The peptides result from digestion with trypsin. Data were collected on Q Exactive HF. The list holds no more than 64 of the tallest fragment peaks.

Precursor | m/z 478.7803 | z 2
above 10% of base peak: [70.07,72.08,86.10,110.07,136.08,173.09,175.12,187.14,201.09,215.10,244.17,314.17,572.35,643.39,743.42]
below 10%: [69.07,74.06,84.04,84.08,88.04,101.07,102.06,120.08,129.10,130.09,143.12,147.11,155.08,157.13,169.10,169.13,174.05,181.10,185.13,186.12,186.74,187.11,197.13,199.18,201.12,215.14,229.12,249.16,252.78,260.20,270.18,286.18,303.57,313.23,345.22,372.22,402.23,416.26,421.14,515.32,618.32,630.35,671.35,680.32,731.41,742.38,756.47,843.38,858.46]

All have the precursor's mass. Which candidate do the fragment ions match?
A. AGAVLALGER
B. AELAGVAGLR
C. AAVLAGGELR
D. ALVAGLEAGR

Candidate B. Ion matches (b and y): 1 for A, 8 for B, 1 for C and 2 for D.

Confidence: confident, 99%
What each peak is: immonium L/I 86.10; immonium V 72.08; b2 201.09; y6 572.35; y7 643.39; a2 173.09; b3 314.17; y1 175.12; y8 756.47; y4 416.26; immonium E-H2O 84.04; internal LA-CO 157.13; immonium E 102.06; internal LA 185.13; y3 345.22; a3 286.18
Further peaks fit a co-eluting peptide: VDLDISAPK [z=2] - y1 147.11; b2 215.10; y2 244.17; y4 402.23; y5 515.32; y6 630.35; y8 858.46